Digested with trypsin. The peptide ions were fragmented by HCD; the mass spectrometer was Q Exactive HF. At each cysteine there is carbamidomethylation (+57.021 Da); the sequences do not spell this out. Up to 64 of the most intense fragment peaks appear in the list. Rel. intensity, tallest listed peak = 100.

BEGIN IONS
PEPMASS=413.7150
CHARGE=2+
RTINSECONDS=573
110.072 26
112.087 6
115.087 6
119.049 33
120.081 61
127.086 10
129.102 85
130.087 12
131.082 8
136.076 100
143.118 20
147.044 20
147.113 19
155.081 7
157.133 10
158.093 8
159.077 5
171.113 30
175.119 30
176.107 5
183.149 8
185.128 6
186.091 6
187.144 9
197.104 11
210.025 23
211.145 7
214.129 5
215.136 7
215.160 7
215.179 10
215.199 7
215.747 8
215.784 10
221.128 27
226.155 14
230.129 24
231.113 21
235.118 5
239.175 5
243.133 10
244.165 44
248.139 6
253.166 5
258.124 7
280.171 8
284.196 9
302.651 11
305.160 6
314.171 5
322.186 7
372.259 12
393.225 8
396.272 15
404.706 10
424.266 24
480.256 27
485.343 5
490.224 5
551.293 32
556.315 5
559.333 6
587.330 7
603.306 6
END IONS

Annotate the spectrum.
- y1, 175.119
- y2, 322.186
- y3, 393.225
- y4, 480.256
- y5, 551.293
- y1-NH3, 158.093
- y2-NH3, 305.160
- b2-H2O, 258.124
- a2, 248.139
- precursor-H2O^2+, 404.706
- Imm-R-NH3, 112.087
- Imm-F, 120.081

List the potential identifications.
QFASAFR 0.98

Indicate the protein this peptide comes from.
RRM domain-containing protein (LOC100821951, I1I9E3), residues 197 to 203.

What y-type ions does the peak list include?
y1, y2, y3, y4 and y5.